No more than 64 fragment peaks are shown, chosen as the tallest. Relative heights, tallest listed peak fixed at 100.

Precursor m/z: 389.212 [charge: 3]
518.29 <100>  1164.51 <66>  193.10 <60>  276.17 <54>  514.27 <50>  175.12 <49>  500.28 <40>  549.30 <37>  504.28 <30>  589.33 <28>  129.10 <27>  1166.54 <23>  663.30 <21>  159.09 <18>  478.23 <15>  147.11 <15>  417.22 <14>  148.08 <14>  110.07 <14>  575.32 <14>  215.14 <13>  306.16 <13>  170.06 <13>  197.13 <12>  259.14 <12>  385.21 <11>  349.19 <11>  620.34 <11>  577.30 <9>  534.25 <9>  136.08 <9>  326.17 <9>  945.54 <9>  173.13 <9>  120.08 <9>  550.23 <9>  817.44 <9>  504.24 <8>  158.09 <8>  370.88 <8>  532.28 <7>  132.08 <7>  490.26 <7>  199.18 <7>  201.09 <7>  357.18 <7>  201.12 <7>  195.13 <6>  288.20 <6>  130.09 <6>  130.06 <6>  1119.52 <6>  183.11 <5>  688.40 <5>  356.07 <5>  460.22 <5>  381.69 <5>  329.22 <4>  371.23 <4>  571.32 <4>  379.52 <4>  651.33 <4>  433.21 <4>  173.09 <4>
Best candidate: [Carbamidomethyl]-YKEVAELTR (confidence 75%) or YK[Carbamidomethyl]EVAELTR (confidence 10%)
Taxon: Homo sapiens
Ions assigned, assuming the first: y(1) at 175.12, y(2) at 276.17, y(3)++ at 195.13, y(4) at 518.29, y(5) at 589.33, y(6) at 688.40, y(7) at 817.44, y(8) at 945.54, b(2) at 349.19, b(3) at 478.23, b(4) at 577.30, y(1)-NH3 at 158.09, y(2)-NH3 at 259.14, y(4)-H2O at 500.28, y(5)-H2O at 571.32, b(3)-H2O at 460.22, a(1) at 193.10, a(4) at 549.30, internal AE-CO at 173.09, internal LT-H2O at 197.13, internal AE at 201.09, internal LT at 215.14, Y immonium at 136.08

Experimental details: The sample is from Homo sapiens. Affinity purification-mass spectrometry of Twin-Strep-tagged PD-1 expressed in Jurkat T cells to define the PD-1 interactome after contact with Raji B cells, with or without PD-L1 and the superantigen SEE. Cells were lysed before or 2 and 5 min after contact, with untagged PD-1 Jurkat cells as specificity controls, in three biological replicates. The runs here are peak lists from data-dependent runs used for spectral library building. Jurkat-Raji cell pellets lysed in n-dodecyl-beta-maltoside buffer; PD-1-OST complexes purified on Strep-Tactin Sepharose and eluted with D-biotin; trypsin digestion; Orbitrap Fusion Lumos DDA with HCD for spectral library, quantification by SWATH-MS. Protease for the digest: trypsin. These spectra were measured on Orbitrap Fusion Lumos. The peak lists were processed by MaxQuant, which moves fragments of known charge to their 1+ m/z.